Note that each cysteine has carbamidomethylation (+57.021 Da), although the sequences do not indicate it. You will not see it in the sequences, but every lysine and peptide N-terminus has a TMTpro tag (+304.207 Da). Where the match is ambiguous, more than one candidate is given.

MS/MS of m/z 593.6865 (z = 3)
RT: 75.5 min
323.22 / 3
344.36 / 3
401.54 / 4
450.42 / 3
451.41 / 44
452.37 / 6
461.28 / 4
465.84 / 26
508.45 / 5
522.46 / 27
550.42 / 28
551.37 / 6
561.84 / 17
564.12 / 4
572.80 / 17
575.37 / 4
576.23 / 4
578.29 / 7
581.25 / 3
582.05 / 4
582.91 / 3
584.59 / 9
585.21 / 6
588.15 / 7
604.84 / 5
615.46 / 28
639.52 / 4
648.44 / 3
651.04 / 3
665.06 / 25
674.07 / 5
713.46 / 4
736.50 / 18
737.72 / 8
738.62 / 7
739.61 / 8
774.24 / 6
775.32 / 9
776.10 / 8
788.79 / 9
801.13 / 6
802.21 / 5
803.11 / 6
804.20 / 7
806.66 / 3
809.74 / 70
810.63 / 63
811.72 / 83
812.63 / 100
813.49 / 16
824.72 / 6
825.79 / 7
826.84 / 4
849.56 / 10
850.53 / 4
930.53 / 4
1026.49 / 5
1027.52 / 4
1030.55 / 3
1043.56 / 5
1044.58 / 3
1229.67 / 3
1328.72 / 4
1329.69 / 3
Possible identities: {"RPENELWVK": "99%"}
Molecular formula: C69[13C]14H133N17[15N]4O21 | Theoretical neutral mass: 1778.0336 Da | Explained intensity: 31% | From protein: Trimethyllysine dioxygenase, mitochondrial (Tmlhe, Q91ZW6) | Species: Rattus norvegicus
Matched peaks:
- y1, 451.41
- y2, 550.42
- y3, 736.50
- y4, 849.56
- b1, 461.28
- b4^2, 401.54
- b5, 930.53
- b5^2, 465.84
- b6, 1043.56
- b6^2, 522.46
- b7, 1229.67
- b7^2, 615.46
- b8, 1328.72
- b8^2, 665.06
- y1 13C, 452.37
- y2 13C, 551.37
- y4 13C, 850.53
- b6 13C, 1044.58
- b8 13C, 1329.69

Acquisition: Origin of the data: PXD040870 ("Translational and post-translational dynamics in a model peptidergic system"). The sample originates from Rattus norvegicus. Proteome and phosphoproteome of rat supraoptic nucleus (neuronal cell bodies) and neurointermediate lobe (axonal terminals) were compared between control rats and rats water-deprived for 48 hours. Samples were TMTpro 16-plex labelled, pooled and fractionated by high pH reversed-phase chromatography before LC-MS/MS. The sample: strain: Sprague Dawley; material: supraoptic nucleus (neuronal cell bodies); group: treatments mixed within TMT plex: control and 48 h water deprivation; fraction: 12. enzyme=trypsin. How were the spectra acquired? On Orbitrap Fusion Lumos, using CID. Low-resolution MS/MS; allow 0.5 m/z on fragment masses.